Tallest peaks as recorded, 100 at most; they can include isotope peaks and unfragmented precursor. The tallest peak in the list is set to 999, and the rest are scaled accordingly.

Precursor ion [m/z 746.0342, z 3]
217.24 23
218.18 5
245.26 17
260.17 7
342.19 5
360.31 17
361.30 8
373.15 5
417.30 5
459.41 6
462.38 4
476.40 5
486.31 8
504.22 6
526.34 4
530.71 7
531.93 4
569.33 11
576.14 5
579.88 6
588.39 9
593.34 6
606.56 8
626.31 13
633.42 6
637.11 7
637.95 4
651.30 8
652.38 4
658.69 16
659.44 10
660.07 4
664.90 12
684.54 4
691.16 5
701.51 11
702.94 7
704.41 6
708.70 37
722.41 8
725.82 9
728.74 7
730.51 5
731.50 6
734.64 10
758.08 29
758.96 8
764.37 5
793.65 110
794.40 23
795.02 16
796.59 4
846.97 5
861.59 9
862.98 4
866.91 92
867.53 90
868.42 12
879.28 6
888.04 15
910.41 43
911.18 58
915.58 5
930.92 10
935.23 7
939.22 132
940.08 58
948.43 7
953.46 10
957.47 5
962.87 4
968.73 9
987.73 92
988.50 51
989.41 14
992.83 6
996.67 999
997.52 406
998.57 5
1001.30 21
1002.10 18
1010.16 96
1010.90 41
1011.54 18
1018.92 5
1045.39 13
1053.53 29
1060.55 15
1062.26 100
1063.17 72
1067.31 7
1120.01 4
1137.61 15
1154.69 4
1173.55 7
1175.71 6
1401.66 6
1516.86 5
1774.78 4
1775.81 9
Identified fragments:
ion	m/z
y13^2	758.08
y14^2 +A	793.65
y15^2 +F	866.91
y16^2 +S	910.41
y17^2 +G	939.22
y18^2 +D	996.67
y19^2 +M	1062.26
y19^3	708.70
b18^2	1010.16
y18-H2O^2	987.73
b18-H2O^2	1001.30
a2	217.24
Top hit: IMDGSFANQVLAQMHLFDAK
Reliability: secure
Formula: C99H154N26O29S2; Monoisotopic mass: 2235.0816 Da; Error: -0.4 ppm; Explained intensity: 55%; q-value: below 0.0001

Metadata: Species in the dataset: Bathymodiolus thermophilus and Bathymodiolus azoricus. The sample: material: gill tissue. The digest was prepared with trypsin. Expect fragment mass errors of up to 0.5 m/z.